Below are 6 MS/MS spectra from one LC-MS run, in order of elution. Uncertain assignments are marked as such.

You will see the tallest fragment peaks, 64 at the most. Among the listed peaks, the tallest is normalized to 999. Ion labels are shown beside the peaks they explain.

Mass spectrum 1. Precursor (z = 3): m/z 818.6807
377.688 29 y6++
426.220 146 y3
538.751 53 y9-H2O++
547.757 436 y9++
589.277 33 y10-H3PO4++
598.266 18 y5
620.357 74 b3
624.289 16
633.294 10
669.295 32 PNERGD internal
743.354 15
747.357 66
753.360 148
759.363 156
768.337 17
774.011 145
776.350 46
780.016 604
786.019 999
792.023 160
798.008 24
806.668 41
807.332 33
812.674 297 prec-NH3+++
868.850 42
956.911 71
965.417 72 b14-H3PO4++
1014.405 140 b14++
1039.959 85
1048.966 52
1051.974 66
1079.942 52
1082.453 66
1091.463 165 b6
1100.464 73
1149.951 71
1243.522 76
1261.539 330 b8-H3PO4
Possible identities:
* [TMTpro]-SLDNNY[Phospho]ST[Phospho]PNERGDHNR picked at isotope +1 (confidence 0.85)
* something unlisted (confidence 0.15)
Monoisotopic mass: 2452.0131 Da; Source protein: Catenin delta-1 (CTNND1, O60716)

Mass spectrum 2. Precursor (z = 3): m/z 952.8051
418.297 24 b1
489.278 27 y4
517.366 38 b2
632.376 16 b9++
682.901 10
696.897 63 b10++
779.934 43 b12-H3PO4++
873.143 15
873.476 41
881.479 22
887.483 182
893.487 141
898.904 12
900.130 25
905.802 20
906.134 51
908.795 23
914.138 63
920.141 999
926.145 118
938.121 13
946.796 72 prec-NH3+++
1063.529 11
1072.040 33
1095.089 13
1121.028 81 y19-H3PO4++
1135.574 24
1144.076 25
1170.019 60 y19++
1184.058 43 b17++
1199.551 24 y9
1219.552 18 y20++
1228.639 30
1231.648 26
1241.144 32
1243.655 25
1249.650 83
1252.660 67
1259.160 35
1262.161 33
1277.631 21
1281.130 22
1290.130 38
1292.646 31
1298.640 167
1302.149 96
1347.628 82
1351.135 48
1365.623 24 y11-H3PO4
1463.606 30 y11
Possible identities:
* [TMTpro]-LVPTGPTHREPS[Phospho]PVRY[Phospho]DNLSR picked at isotope +1 (confidence 0.80)
* something unlisted (confidence 0.20)

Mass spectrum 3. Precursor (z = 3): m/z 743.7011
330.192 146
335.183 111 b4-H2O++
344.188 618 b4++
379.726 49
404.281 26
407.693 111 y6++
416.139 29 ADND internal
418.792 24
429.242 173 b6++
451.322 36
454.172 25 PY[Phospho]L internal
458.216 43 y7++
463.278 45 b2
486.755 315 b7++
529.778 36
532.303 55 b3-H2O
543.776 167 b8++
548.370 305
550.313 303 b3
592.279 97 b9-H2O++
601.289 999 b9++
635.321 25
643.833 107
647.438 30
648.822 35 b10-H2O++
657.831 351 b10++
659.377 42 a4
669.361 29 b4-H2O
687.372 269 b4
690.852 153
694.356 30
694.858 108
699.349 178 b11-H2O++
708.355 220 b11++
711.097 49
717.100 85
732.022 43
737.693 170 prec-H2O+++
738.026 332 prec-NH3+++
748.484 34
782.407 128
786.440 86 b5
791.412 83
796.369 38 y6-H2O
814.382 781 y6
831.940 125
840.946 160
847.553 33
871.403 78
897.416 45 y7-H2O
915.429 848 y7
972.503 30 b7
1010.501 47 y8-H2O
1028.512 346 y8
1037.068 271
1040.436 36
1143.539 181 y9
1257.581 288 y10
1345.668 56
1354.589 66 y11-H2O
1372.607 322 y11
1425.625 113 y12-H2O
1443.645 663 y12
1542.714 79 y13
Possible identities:
* [TMTpro]-SASHVADNDITPY[Phospho]LVSR (confidence 0.99)
Monoisotopic mass: 2228.0799 Da; Precursor error: +0.7 ppm; Source protein: Serine/threonine-protein kinase PRP4 homolog (PRP4K, Q13523)

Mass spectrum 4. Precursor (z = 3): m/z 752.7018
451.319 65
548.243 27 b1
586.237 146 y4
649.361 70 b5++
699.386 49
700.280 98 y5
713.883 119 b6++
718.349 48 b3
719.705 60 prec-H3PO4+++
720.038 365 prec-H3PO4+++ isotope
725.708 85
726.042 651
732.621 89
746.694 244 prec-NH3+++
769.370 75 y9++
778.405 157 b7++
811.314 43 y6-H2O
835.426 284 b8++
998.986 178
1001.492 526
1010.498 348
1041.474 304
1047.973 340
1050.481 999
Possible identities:
* [TMTpro]-Y[Phospho]GLFK[TMTpro]EENPY[Phospho]AR picked at isotope +1 (confidence 0.99)
Monoisotopic mass: 2254.0722 Da; Source protein: Pituitary tumor-transforming gene 1 protein-interacting protein (PTTG1IP, P53801)

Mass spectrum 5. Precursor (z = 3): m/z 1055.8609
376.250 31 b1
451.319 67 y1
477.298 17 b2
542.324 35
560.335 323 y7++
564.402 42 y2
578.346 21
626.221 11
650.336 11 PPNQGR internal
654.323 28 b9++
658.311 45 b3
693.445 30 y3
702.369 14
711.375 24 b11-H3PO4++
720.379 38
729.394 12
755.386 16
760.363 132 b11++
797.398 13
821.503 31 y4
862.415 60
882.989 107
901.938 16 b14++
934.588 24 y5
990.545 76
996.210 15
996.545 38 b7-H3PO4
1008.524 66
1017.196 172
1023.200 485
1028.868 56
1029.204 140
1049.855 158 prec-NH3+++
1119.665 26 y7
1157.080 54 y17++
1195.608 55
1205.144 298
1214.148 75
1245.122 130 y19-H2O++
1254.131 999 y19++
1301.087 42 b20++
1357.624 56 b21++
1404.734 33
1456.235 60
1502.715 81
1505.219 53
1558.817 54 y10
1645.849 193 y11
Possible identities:
* [TMTpro]-ATT[Phospho]PPNQGRPDSPVY[Phospho]ANLQELK[TMTpro] picked at isotope +1 (confidence 0.98)
Monoisotopic mass: 3163.5601 Da; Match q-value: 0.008; Source protein: Rho GTPase-activating protein 12 (ARHGAP12, Q8IWW6)

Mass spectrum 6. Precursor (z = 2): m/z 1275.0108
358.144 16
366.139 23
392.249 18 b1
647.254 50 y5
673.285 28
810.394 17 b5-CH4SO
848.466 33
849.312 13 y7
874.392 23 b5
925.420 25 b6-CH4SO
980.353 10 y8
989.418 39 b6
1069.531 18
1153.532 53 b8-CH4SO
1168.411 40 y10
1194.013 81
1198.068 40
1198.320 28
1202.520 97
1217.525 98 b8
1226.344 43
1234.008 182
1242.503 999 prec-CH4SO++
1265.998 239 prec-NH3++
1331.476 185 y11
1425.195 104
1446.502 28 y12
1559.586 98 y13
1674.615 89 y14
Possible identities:
* [TMTpro]-SM[Oxidation]GYDDLDYGMMSDY[Phospho]GTAR picked at isotope +1 (confidence 0.99)
Monoisotopic mass: 2546.9966 Da; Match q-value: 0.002; Source protein: Catenin delta-1 (CTNND1, O60716)

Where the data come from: The biological source of the sample is Homo sapiens. Sample conditions: strain: NCI-H358; material: cells; mixed: parental and AMG510-resistant cells, untreated or AMG510-treated, 3 replicates each. The proteins had been digested by trypsin. Acquisition was done on Q Exactive.